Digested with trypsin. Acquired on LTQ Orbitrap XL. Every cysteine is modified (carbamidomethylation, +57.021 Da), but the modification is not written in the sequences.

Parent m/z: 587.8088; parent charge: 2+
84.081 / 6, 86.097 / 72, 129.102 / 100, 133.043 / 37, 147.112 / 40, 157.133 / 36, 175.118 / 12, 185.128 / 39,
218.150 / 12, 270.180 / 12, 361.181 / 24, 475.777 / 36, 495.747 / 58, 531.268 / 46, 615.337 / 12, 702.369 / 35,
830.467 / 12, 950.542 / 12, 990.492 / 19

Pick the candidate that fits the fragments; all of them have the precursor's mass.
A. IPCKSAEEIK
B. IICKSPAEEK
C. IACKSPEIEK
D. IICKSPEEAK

Candidate C, IACKSPEIEK. b and y ions matched to peaks: 2 for A, 2 for B, 8 for C and 3 for D.

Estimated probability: 99%
Ion assignments: y1 (147.11) | y5 (615.34) | y6 (702.37) | y7 (830.47) | y8 (990.49) | y8 2+ (495.75) | y9 2+ (531.27) | b2 (185.13) | y1-H2O (129.10) | a2 (157.13) | Imm-K-NH3 (84.08) | Imm-L/I (86.10) | Imm-C(cam) (133.04)